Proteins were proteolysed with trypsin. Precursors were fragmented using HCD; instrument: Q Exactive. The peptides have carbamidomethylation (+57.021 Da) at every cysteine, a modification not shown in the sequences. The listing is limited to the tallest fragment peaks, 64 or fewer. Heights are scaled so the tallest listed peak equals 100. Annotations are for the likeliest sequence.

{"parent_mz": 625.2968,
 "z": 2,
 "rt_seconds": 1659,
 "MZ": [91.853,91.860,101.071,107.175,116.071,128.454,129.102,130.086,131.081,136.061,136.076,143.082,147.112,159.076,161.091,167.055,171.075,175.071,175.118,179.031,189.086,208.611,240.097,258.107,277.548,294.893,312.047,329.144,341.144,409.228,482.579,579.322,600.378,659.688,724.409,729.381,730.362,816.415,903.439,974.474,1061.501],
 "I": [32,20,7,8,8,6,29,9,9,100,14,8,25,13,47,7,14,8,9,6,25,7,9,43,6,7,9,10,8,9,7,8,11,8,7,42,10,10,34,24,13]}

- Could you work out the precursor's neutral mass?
  In daltons, 1248.579, from (m/z − 1.00728) × 2.

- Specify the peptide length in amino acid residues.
  It contains 12 residues.

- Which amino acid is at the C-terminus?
  K = lysine.

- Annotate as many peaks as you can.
  161.091 = a2 | 258.107 = b3-H2O | 729.381 = y6 | 903.439 = y8 | 129.102 = y1-H2O | 147.112 = y1 | 189.086 = b2 | 974.474 = y9 | 171.075 = b2-H2O | 1061.501 = y10 | 159.076 = int. SA | 329.144 = b4-H2O | 816.415 = y7 | 130.086 = y1-NH3 | 131.081 = int. SA-CO | 341.144 = int. PQD | 175.071 = int. SS | 101.071 = immonium Q

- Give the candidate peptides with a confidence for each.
  TSSASSPQDLEK - very high, 99%